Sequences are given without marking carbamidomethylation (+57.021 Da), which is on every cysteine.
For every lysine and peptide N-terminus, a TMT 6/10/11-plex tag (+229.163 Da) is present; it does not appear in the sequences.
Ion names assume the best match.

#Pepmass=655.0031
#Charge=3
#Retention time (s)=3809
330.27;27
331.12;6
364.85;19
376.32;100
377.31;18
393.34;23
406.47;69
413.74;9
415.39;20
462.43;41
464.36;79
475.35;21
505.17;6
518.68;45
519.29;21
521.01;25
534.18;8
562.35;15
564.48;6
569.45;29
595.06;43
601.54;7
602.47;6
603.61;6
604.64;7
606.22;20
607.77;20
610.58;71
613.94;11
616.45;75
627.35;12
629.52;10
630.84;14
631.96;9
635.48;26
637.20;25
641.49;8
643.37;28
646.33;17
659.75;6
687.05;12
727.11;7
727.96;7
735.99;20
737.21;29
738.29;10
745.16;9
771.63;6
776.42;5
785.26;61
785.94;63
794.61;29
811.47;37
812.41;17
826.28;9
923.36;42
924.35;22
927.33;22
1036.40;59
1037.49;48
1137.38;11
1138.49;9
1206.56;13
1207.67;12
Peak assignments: 376.32 y1 +K; 475.35 y2 +V; 562.35 y3 +S; 330.27 y4^2+ +P; 826.28 y5 +S[+79.9663]; 413.74 y5^2+; 927.33 y6 +T; 464.36 y6^2+; 521.01 y7^2+ +I; 613.94 y8^2+ +W; 737.21 b4; 923.36 b5 +W; 1036.40 b6 +I; 518.68 b6^2+; 1137.38 b7 +T; 569.45 b7^2+; 794.61 b11^2+; 364.85 y5-98^2+; 415.39 y6-98^2+; 604.64 y8-18^2+; 1206.56 b8-98; 785.26 b11-18^2+; 745.16 b10^2+ or b11-98^2+; 377.31 y1 isotope; 738.29 b4 isotope; 924.35 b5 isotope; 1037.49 b6 isotope; 1138.49 b7 isotope; 1207.67 b8-98 isotope
Proposed sequence: SEYQWITS[+79.9663]PSVK
Conf.: high
Formula: C81[13C]8H138N17[15N]2O28P
Calculated monoisotopic mass: 1961.9905 Da
Precursor error: -1.6 ppm
Intensity explained: 52%
Bonds covered: 8 of 11
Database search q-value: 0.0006
Protein's organism: Homo sapiens
Observed mass: 1961.987 Da
Residues whose order the peaks leave open: S1-Q4

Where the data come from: Sample from Homo sapiens. Sample details: strain: HEK293T; material: cells; extract: phosphopeptide enrichment (Fe-NTA); fraction: 6. The peptides result from digestion with trypsin. The instrument was Orbitrap Fusion Lumos, and the fragmentation method was CID. Fragments were measured at unit resolution, so match them within 0.5 m/z.